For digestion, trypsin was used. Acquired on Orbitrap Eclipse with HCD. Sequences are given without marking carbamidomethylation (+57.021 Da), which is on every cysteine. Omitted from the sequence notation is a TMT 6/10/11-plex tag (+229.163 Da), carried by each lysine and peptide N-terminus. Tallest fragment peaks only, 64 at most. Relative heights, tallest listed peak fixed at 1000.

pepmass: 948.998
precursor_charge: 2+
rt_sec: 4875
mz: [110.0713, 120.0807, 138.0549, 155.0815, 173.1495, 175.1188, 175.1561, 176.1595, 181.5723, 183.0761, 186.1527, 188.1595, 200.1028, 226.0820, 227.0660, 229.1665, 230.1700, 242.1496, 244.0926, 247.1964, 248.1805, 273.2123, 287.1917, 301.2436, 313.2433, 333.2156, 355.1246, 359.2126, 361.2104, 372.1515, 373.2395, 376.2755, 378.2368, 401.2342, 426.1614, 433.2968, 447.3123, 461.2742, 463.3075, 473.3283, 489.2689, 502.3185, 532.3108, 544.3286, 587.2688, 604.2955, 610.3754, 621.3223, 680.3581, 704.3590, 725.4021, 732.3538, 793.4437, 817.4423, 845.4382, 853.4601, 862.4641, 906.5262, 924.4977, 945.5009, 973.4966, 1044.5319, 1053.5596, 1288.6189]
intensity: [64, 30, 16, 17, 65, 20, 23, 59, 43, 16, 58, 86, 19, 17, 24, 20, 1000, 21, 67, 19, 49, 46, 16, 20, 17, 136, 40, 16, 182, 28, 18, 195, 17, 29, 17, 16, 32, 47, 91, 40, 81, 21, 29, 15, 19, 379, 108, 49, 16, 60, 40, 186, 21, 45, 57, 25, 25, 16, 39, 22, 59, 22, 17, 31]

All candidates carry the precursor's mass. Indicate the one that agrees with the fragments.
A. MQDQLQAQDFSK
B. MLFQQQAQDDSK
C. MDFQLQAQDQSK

Which one? A, MQDQLQAQDFSK.

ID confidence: very strong
Peak labels:
m/z 120.0807: F immonium
m/z 200.1028: int. QA
m/z 230.1700: cleaved tag
m/z 242.1496: int. QL
m/z 244.0926: int. QD
m/z 333.2156: a1
m/z 361.2104: b1
m/z 372.1515: int. QDQ
m/z 376.2755: y1
m/z 461.2742: a2
m/z 463.3075: y2
m/z 489.2689: b2
m/z 587.2688: b3-NH3
m/z 604.2955: b3
m/z 610.3754: y3
m/z 704.3590: a4
m/z 725.4021: y4
m/z 732.3538: b4
m/z 817.4423: a5
m/z 845.4382: b5
m/z 853.4601: y5
m/z 924.4977: y6
m/z 945.5009: a6
m/z 973.4966: b6
m/z 1044.5319: b7